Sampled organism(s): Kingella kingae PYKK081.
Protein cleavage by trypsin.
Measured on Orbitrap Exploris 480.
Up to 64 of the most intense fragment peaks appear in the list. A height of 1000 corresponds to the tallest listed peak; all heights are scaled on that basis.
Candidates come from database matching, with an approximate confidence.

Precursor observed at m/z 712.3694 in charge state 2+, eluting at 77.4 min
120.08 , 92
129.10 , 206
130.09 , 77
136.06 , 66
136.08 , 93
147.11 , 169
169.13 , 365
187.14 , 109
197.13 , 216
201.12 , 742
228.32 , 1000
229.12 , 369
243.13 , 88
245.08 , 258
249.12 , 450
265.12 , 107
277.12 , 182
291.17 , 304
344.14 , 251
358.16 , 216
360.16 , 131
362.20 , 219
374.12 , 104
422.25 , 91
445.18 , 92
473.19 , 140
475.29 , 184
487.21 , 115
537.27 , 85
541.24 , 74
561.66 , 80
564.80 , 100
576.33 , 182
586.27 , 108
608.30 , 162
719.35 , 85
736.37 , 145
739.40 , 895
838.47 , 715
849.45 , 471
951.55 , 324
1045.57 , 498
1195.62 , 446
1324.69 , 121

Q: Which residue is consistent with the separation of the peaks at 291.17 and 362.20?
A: They sit 71.03 apart, and that matches alanine (A) (residue mass 71.04).

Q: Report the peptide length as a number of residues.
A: A total of 13 residues.

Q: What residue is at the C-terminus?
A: Lysine, i.e. K.

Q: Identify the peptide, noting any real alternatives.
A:
1. VEDELVYTLASGK [very strong, 99%]

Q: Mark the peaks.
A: 129.10 (y1-H2O), 130.09 (y1-NH3), 136.08 (immonium Y), 147.11 (y1), 201.12 (a2), 229.12 (b2), 243.13 (int. EL), 245.08 (int. ED), 265.12 (int. YT), 291.17 (y3), 344.14 (b3), 358.16 (int. DEL), 362.20 (y4), 374.12 (int. EDE), 473.19 (b4), 475.29 (y5), 586.27 (b5), 739.40 (y7), 838.47 (y8), 951.55 (y9), 1195.62 (y11)

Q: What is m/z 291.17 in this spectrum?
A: m/z 291.17 = y3; the last 3 residues (SGK), charge 1+.